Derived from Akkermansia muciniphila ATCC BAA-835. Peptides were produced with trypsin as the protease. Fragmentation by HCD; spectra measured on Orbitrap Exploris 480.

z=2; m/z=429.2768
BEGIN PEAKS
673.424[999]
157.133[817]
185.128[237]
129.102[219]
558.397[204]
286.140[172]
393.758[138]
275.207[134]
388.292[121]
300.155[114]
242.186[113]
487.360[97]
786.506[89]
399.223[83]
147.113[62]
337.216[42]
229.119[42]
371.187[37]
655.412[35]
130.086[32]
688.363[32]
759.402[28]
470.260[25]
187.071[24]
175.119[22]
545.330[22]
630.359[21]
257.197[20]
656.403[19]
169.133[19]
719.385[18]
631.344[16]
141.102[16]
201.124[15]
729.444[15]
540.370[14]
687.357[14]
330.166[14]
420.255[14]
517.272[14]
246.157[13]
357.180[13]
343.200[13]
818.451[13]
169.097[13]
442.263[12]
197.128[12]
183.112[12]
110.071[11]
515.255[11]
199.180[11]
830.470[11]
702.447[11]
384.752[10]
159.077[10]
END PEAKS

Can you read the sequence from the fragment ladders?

Precursor m/z 429.2768, charge 2+, neutral mass 856.539 Da.

y ladder from the C-terminus, baseline water + proton = 19.018:
y1 147.113: +128.095 = K
y2 275.207: +128.094 = K
y3 388.292: +113.085 = L/I
y4 487.360: +99.068 = V
y5 558.397: +71.037 = A
y6 673.424: +115.027 = D
y7 786.506: +113.082 = L/I
Remaining mass between the last y ion and MH+: 71.04 = A

In the b series, reading runs from the N-terminus and begins at a proton (1.007):
b2 185.128: +184.121 = a gap consistent with A + L/I
b3 300.155: +115.027 = D
b5 470.260: +170.105 = a gap consistent with A + V, or G + L/I
Final b -> MH+ less water: 369.28 = a gap, left open

ALDAVLKK matches; calculated mass 856.538 Da. The ladders do not distinguish L from I.

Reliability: 0.99
Fragment annotation: 147.113 (y1); 275.207 (y2); 388.292 (y3); 487.360 (y4); 558.397 (y5); 673.424 (y6); 337.216 (y6^2+); 786.506 (y7); 393.758 (y7^2+); 185.128 (b2); 300.155 (b3); 470.260 (b5); 129.102 (y1-18); 130.086 (y1-17); 257.197 (y2-18); 655.412 (y6-18); 656.403 (y6-17); 384.752 (y7-18^2+); 157.133 (a2); 442.263 (a5); 159.077 (int(DA-28)); 187.071 (int(DA)); 201.124 (int(LD-28)); 229.119 (int(LD)); 242.186 (int(LK)); 286.140 (int(DAV)); 399.223 (int(LDAV))